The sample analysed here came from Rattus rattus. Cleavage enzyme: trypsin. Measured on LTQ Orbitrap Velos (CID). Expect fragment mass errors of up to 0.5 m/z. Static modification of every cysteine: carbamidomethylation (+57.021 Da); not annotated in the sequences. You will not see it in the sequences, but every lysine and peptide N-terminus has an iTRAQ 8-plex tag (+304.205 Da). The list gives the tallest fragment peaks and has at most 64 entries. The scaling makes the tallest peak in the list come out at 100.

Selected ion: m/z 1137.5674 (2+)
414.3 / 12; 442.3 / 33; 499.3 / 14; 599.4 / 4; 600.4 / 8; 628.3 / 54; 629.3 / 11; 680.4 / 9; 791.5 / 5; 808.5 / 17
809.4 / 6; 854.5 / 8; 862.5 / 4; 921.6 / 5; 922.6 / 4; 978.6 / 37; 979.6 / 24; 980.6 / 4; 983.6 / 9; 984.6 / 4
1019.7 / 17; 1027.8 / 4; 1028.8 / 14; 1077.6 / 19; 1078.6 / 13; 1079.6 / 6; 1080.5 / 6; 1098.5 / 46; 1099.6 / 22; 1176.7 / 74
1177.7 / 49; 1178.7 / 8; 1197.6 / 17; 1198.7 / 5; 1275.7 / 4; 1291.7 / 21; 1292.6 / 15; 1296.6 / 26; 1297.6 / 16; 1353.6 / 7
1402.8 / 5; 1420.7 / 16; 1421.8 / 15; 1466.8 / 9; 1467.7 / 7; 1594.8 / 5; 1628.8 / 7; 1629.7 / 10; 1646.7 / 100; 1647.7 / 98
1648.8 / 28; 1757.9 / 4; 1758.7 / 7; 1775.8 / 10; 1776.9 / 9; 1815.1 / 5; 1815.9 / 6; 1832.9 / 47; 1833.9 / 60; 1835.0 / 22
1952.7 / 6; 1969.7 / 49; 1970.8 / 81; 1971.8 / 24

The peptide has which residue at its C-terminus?
Arginine (R)

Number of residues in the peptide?
It contains 17 residues.

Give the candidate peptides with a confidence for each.
HGEPEEDVVGLQTFQER
Assignment confidence: confident

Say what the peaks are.
* 414.3 = a(1)
* 442.3 = b(1)
* 499.3 = b(2)
* 599.4 = b(8)²⁺
* 600.4 = a(3)
* 628.3 = b(3)
* 629.3 = b(3) 13C
* 680.4 = y(5)
* 791.5 = y(6)-NH3
* 808.5 = y(6)
* 809.4 = y(6) 13C
* 854.5 = b(5)
* 921.6 = y(7)
* 922.6 = y(7) 13C
* 978.6 = y(8)
* 979.6 = y(8) 13C
* 983.6 = b(6)
* 984.6 = b(6) 13C
* 1077.6 = y(9)
* 1078.6 = y(9) 13C
* 1098.5 = b(7)
* 1099.6 = b(7) 13C
* 1176.7 = y(10)
* 1177.7 = y(10) 13C
* 1197.6 = b(8)
* 1198.7 = b(8) 13C
* 1291.7 = y(11)
* 1292.6 = y(11) 13C
* 1296.6 = b(9)
* 1297.6 = b(9) 13C
* 1353.6 = b(10)
* 1402.8 = y(12)-H2O
* 1420.7 = y(12)
* 1421.8 = y(12) 13C
* 1466.8 = b(11)
* 1467.7 = b(11) 13C
* 1594.8 = b(12)
* 1628.8 = y(14)-H2O
* 1629.7 = y(14)-NH3
* 1646.7 = y(14)
* 1647.7 = y(14) 13C
* 1757.9 = y(15)-H2O
* 1758.7 = y(15)-NH3
* 1775.8 = y(15)
* 1776.9 = y(15) 13C
* 1832.9 = y(16)
* 1833.9 = y(16) 13C

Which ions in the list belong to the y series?
y5, y6, y7, y8, y9, y10, y11, y12, y14, y15 and y16.

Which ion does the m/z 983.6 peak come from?
The peak at m/z 983.6 is assigned to b(6), which represents the first 6 residues (HGEPEE), charge 1+.